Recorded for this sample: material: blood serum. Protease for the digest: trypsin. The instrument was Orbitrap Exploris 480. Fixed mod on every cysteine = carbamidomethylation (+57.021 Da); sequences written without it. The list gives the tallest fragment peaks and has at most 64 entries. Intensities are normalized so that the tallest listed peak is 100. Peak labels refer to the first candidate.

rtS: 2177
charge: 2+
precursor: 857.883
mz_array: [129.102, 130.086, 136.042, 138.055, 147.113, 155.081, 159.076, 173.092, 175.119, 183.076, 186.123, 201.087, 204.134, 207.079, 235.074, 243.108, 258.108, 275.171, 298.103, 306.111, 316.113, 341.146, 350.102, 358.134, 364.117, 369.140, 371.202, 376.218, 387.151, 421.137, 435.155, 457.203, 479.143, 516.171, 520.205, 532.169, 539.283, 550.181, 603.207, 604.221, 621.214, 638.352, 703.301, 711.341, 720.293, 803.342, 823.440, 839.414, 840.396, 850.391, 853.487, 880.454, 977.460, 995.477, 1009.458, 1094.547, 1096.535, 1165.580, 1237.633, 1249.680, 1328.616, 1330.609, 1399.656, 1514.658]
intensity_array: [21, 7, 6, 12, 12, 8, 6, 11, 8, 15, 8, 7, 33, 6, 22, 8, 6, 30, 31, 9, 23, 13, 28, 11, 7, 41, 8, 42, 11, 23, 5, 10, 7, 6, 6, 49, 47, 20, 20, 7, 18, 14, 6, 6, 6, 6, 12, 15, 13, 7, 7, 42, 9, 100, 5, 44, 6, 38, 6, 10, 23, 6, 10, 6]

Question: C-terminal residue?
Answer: Lysine (K)

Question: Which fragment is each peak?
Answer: 147.113 = y(1) +K, 204.134 = y(2) +G, 275.171 = y(3) +A, 376.218 = y(4) +T, 539.283 = y(5) +Y, 638.352 = y(6) +V, 823.440 = y(8) +GQ, 880.454 = y(9) +G, 995.477 = y(10) +D, 1094.547 = y(11) +V, 1165.580 = y(12) +A, 1328.616 = y(13) +M(diox), 1399.656 = y(14) +A, 201.087 = b(2) +EA, 316.113 = b(3) +D, 387.151 = b(4) +A, 550.181 = b(5) +M(diox), 621.214 = b(6) +A, 720.293 = b(7) +V, 129.102 = y(1)-18, 130.086 = y(1)-17, 186.123 = y(2)-18, 977.460 = y(10)-18, 183.076 = b(2)-18, 298.103 = b(3)-18, 369.140 = b(4)-18, 532.169 = b(5)-18, 603.207 = b(6)-18, 173.092 = a(2), 207.079 = int AM(diox)-28, 235.074 = int AM(diox), 243.108 = int GGQ, 258.108 = int ADA, 306.111 = int AM(diox)A, 350.102 = int DAM(diox), 358.134 = int DGGQ, 421.137 = int ADAM(diox)

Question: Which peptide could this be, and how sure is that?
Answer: EADAM(diox)AVDGGQVYTAGK, very likely

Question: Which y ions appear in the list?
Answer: y1, y2, y3, y4, y5, y6, y8, y9, y10, y11, y12, y13 and y14.

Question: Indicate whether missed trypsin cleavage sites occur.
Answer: No, none.

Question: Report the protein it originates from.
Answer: Serotransferrin (A0A8C4EL87), residues 419 to 435; number of other genes with the same peptide: 6.

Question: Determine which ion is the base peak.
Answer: The signal at m/z 995.477 corresponds to y(10), namely the last 10 residues (DGGQVYTAGK), charge 1+.